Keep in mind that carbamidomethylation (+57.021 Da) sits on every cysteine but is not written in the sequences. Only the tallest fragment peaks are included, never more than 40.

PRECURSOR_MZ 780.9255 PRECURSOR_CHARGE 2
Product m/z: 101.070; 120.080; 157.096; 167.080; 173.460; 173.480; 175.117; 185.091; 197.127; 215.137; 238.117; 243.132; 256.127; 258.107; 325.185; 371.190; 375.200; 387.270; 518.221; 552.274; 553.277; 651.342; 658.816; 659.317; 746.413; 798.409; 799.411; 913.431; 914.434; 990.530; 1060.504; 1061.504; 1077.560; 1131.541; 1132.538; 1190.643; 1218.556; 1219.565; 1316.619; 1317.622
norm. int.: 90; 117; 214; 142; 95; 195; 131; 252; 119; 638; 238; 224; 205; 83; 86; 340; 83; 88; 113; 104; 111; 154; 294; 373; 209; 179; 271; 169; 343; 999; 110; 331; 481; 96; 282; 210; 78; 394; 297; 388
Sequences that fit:
* IEQLSPFPFDLVR: 99%
Theoretical neutral mass: 1559.8348 Da
Mass error: +1.1 ppm
Share of listed intensity explained: 45%
Cleavages seen: 7 of 12
Explained peaks: [(175.117, "y1"), (387.270, "y3"), (746.413, "y6"), (990.530, "y8"), (1077.560, "y9"), (1190.643, "y10"), (243.132, "b2"), (371.190, "b3"), (215.137, "a2"), (157.096, "int SP-CO"), (167.080, "int SP-H2O"), (185.091, "int SP"), (258.107, "int EQ"), (101.070, "immonium Q"), (120.080, "immonium F")]
Probably mixed in: EIPSAFDFVEFTR (2+, m/z 779.38): y4 552.274, y5 651.342, y6 798.409, y7 913.431, y8 1060.504, y9 1131.541

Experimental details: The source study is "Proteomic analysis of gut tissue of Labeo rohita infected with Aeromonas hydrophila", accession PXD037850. This sample is of Labeo rohita origin. Conditions of this sample: material: intestine tissue; treatment: vehicle (PBS injection); time: 48 hours post infection. Cleaved with trypsin. Fragmentation: HCD; instrument: Orbitrap Fusion.